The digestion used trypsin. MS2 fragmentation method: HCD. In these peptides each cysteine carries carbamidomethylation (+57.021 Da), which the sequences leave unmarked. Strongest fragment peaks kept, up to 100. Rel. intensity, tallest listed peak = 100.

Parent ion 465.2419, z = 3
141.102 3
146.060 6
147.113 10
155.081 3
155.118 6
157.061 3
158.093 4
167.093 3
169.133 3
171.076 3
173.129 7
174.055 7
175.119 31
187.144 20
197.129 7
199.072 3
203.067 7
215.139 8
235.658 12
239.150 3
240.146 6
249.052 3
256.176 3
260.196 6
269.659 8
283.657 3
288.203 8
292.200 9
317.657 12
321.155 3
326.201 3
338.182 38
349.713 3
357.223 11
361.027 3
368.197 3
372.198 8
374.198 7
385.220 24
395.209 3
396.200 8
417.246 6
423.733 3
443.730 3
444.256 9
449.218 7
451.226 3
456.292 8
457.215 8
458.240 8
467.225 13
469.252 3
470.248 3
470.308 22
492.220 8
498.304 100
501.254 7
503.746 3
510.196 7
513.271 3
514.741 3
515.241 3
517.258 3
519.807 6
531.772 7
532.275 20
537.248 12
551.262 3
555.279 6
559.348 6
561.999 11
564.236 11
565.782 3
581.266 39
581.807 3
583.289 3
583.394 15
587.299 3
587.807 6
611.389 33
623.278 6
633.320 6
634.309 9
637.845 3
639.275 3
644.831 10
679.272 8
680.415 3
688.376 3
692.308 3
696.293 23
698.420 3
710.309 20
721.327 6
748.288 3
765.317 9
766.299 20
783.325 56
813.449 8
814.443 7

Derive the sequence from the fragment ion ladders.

From precursor m/z 465.2419 and charge 3+, the neutral mass comes to 1392.704 Da.

y ladder from the C-terminus, baseline water + proton = 19.018:
y1 175.119: +156.101 = R
y2 338.182: +163.063 = Y
y3 467.225: +129.043 = a mass that would fit E
y4 581.266: +114.041 = N
y5 696.293: +115.027 = D
y6 783.325: +87.032 = S
Last y -> MH+ (whole peptide): 610.39 = an open gap

b series from the N-terminal end, starting value H+ (1.007):
b2 256.176: +255.169 = perhaps R + V (order unknown)
b3 385.220: +129.044 = E
b4 498.304: +113.084 = L/I
b5 611.389: +113.085 = L/I
b6 698.420: +87.031 = S
b7 813.449: +115.029 = D

Result: <gap 255.169>ELLSDN<gap 129.043>YR, incomplete where a mass is shown. Leu and Ile weigh the same, so both are written L.

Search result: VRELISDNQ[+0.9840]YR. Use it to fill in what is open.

Gap 255.169 -> VR (255.170)
Gap 129.043 -> Q[+0.9840] (129.043)
The peptide's calculated mass is 1392.700 Da.

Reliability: 98%
Ion assignments: 175.119 -> y1, 338.182 -> y2, 467.225 -> y3, 581.266 -> y4, 696.293 -> y5, 783.325 -> y6, 256.176 -> b2, 385.220 -> b3, 498.304 -> b4, 611.389 -> b5, 698.420 -> b6, 349.713 -> b6++, 813.449 -> b7, 158.093 -> y1-NH3, 321.155 -> y2-NH3, 564.236 -> y4-NH3, 679.272 -> y5-NH3, 765.317 -> y6-H2O, 766.299 -> y6-NH3, 239.150 -> b2-NH3, 368.197 -> b3-NH3, 680.415 -> b6-H2O, 357.223 -> a3, 470.308 -> a4, 583.394 -> a5, 203.067 -> int(SD)